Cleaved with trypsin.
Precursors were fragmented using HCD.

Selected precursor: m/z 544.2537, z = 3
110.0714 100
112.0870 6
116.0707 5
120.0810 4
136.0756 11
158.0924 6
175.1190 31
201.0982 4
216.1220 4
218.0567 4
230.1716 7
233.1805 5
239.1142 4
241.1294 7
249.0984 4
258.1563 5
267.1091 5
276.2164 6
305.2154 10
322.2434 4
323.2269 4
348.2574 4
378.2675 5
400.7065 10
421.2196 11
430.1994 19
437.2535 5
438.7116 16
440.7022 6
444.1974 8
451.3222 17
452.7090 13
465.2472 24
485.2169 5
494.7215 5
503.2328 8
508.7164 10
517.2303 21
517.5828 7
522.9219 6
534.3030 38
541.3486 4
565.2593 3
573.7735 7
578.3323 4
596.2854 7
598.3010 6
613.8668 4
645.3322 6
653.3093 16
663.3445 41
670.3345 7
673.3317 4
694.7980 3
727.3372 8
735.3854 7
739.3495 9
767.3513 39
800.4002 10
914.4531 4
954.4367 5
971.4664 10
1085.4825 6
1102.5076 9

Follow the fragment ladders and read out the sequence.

The neutral mass of the precursor (m/z 544.2537, 3+) is 1629.739 Da.

Reading the y ions from the C-terminus, with water plus a proton (19.018) as the start:
y1 175.1190: +156.1012 = R
y3 485.2169: +310.0979 = tentatively M(+15.99) + Y, order unknown
y4 598.3010: +113.0841 = L/I
y5 727.3372: +129.0362 = E
Gap between the last y ion and the whole peptide (MH+): 903.41 = an open gap

The b series goes from the N-terminus, and its starting value is a proton (1.007):
b1 465.2472: +464.2399 = C(+57.02) with the terminal +304.21
b2 596.2854: +131.0382 = M
b3 653.3093: +57.0239 = G
b4 767.3513: +114.0420 = N

Across the two ladders, b 767.3513 to the complement of y 727.3372: 137.07 = H

Result: [+304.2071]-C[+57.0215]MGNHEL<310.0979>R, incomplete where a mass is shown. L stands for leucine or isoleucine, which have the same mass.

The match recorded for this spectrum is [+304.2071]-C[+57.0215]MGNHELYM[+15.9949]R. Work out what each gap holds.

YM[+15.9949] accounts for the 310.0979 gap (calc. 310.099).
The peptide's calculated mass is 1629.739 Da.

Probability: 0.99
Fragment matches: 175.1190 y1 | 485.2169 y3 | 598.3010 y4 | 727.3372 y5 | 465.2472 b1 | 596.2854 b2 | 653.3093 b3 | 767.3513 b4 | 452.7090 b5++ | 517.2303 b6++ | 573.7735 b7++ | 158.0924 y1-NH3 | 258.1563 y2-CH4SO | 421.2196 y3-CH4SO | 534.3030 y4-CH4SO | 663.3445 y5-CH4SO | 914.4531 y7-CH4SO | 971.4664 y8-CH4SO | 1102.5076 y9-CH4SO | 444.1974 b5-NH3++ | 508.7164 b6-NH3++ | 565.2593 b7-NH3++ | 437.2535 a1 | 522.9219 parent-CH4SO+++ | 239.1142 internal HE-CO | 249.0984 internal HE-H2O | 267.1091 internal HE | 110.0714 H immonium | 112.0870 R-NH3 immonium | 136.0756 Y immonium | 305.2154 cleaved tag